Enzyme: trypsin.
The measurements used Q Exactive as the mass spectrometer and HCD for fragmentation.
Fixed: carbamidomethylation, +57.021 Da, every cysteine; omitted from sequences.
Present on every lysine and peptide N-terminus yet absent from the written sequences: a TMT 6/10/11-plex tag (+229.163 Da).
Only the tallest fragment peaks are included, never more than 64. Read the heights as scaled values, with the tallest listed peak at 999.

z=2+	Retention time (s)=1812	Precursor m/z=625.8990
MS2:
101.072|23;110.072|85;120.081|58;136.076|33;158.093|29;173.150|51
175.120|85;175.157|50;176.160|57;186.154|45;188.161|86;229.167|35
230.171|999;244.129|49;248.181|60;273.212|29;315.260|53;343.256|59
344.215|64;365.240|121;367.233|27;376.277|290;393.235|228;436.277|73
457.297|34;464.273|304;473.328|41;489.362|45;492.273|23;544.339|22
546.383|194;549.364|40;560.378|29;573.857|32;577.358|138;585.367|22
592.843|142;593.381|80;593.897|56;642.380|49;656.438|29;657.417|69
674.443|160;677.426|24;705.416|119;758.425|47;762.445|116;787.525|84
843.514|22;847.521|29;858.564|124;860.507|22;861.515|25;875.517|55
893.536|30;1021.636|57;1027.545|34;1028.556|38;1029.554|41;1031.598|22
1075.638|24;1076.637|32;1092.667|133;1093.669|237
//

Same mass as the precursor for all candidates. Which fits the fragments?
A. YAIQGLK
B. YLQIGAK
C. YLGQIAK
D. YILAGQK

Best fit: A

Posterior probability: 98%
Annotation:
mz,ion
230.171,tag ion
464.273,b2
376.277,y1
393.235,b1
546.383,y3
674.443,y4
577.358,b3
858.564,y6
365.240,a1
705.416,b4
762.445,b5
787.525,y5
436.277,a2
657.417,y4-NH3
875.517,b6
489.362,y2
549.364,a3
136.076,Imm-Y
101.072,Imm-Q